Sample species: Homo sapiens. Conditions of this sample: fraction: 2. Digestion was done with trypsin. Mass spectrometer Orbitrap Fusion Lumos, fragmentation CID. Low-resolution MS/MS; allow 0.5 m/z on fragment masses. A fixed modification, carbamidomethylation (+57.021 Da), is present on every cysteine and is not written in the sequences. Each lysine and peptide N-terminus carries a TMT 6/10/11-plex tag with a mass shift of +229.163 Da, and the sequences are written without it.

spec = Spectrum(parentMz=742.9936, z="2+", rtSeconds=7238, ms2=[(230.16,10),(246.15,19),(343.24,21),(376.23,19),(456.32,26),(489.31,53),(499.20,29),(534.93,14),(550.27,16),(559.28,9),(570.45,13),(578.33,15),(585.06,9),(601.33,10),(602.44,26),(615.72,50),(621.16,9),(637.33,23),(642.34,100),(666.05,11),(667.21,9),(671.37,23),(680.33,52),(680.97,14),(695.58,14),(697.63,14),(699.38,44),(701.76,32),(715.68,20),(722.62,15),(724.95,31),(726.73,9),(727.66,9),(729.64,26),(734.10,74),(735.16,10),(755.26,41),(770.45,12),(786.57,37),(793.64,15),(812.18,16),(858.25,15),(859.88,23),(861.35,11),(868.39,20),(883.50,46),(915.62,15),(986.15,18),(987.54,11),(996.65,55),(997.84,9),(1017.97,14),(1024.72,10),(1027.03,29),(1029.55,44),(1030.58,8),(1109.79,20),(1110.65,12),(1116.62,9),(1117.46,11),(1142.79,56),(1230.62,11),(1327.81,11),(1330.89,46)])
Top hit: LLNEALILK (99%)
Molecular formula: C64[13C]8H127N13[15N]2O17; Theoretical neutral mass: 1483.9743 Da; Precursor mass error: -1.1 ppm; Matched intensity: 41%; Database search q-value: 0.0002; Protein match: Methionyl-tRNA formyltransferase, mitochondrial (MTFMT, Q96DP5); Residues: 129-137; Organism: Homo sapiens; Observed mass: 1483.973 Da; Order not fixed by the main ion series: none
Fragment ions: precursor-H2O^2+ at 734.10; y8 at 1142.79; b7 at 996.65; y2 at 489.31; b6 at 883.50; y7 at 1029.55; b4 at 699.38; y5 at 786.57; y3 at 602.44; b2 at 456.32; a4 at 671.37; b1 at 343.24; b8 at 1109.79; y1 at 376.23; y6 at 915.62; b3 at 570.45; b5 at 770.45; b8 isotope at 1110.65; b7 isotope at 997.84; y7 isotope at 1030.58